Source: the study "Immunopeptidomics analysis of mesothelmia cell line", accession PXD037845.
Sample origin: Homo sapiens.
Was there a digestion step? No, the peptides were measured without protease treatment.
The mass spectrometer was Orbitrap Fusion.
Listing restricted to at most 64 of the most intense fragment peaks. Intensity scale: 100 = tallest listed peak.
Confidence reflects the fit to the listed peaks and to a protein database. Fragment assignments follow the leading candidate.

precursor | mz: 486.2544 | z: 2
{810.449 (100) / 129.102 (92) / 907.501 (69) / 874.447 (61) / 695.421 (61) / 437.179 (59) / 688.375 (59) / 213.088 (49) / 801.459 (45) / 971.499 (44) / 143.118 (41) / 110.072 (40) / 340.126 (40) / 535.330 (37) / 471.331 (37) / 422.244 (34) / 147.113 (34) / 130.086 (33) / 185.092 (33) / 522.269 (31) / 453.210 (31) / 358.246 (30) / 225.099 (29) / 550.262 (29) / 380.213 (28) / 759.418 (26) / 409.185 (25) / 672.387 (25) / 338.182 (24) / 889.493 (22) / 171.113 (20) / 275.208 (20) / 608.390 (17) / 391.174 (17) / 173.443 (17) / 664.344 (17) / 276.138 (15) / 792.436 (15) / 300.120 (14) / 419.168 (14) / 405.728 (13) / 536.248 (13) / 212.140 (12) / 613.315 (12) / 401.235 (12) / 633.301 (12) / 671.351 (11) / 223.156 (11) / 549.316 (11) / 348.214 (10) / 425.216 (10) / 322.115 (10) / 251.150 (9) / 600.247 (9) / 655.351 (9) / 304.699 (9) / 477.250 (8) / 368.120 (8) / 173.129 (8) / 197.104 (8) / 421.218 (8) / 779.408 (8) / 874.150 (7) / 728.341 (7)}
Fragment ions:
| m/z | ion |
|---|---|
| 110.072 | imm(H) |
| 129.102 | y1-H2O |
| 130.086 | y1-NH3 |
| 147.113 | y1 |
| 185.092 | a2 |
| 213.088 | b2 |
| 275.208 | y2 |
| 300.120 | b3 |
| 322.115 | DSH-H2O internal |
| 338.182 | SHI internal |
| 340.126 | DSH internal |
| 348.214 | y6-CH4SO++ |
| 358.246 | y3-CH4SO |
| 380.213 | y6++ |
| 409.185 | a4 |
| 419.168 | b4-H2O |
| 422.244 | y3 |
| 437.179 | b4 |
| 453.210 | DSHI internal |
| 471.331 | y4-CH4SO |
| 477.250 | precursor-H2O++ |
| 522.269 | a5 |
| 535.330 | y4 |
| 550.262 | b5 |
| 608.390 | y5-CH4SO |
| 633.301 | b6-CH4SO |
| 672.387 | y5 |
| 695.421 | y6-CH4SO |
| 759.418 | y6 |
| 810.449 | y7-CH4SO |
| 874.447 | y7 |
| 971.499 | precursor |
Ranked matches:
1) PDSHIM(+15.99)KK - 0.99
Modifications: oxidation on M6 | Calculated mass: 970.4906 Da | Explained intensity: 66% | Bond coverage: 7 of 7 | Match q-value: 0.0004 | Protein's organism: Homo sapiens | Neutral mass: 970.494 Da | Stretches of unproven order: none